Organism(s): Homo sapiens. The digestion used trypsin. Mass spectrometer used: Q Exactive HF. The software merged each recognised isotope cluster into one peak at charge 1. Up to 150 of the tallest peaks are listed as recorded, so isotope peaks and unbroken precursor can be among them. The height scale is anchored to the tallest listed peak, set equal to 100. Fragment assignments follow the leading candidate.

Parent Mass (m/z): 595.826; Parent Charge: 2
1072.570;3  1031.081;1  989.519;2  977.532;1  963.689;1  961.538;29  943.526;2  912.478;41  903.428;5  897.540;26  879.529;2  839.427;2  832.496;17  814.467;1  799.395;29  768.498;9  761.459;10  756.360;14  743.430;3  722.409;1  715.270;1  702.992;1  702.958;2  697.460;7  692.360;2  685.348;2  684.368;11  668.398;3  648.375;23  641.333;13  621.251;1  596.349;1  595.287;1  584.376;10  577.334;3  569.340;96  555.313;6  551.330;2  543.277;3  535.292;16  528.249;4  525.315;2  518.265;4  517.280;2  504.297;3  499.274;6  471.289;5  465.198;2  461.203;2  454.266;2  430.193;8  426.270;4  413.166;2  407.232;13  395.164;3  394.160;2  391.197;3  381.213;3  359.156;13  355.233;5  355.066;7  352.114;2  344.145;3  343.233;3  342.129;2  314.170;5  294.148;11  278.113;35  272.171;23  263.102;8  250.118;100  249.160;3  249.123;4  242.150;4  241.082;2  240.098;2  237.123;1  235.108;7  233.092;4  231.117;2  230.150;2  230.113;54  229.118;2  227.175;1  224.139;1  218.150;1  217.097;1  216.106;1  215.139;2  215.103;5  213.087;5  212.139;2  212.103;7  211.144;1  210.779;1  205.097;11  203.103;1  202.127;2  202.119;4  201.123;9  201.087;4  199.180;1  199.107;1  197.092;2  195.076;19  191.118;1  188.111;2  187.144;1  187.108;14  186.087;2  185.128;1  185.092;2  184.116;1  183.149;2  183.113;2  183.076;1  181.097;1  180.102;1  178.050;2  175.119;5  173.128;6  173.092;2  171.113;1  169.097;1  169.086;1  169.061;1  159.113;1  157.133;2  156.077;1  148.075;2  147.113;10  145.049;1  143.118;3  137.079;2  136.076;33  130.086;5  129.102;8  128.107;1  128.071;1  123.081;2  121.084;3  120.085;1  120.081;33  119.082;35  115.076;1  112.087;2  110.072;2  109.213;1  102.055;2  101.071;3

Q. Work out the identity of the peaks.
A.
101.071 immonium Q
102.055 immonium E
129.102 y1-H2O
130.086 y1-NH3
147.113 y1
202.119 a2
212.103 b2-H2O
213.087 b2-NH3
230.113 b2
230.150 y2-CH4SO
231.117 b2+i
294.148 y2
314.170 internal EAI
342.129 b3-NH3
343.233 y3-CH4SO
355.233 internal IIQ
359.156 b3
407.232 y3
413.166 b4-NH3
426.270 internal AIIQ
430.193 b4
471.289 y4-CH4SO
517.280 y4-H2O
518.265 y4-NH3
535.292 y4
543.277 b5
584.376 y5-CH4SO
648.375 y5
697.460 y6-CH4SO
761.459 y6
768.498 y7-CH4SO
832.496 y7
897.540 y8-CH4SO
943.526 y8-H2O
961.538 y8
1072.570 y9-NH3

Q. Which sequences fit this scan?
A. TQEAIIQIM[Oxidation]K 0.99

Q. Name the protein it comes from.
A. Cullin-5 (CUL5, Q93034), residues 715 to 724.

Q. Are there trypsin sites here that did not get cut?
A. Missed cleavages: none.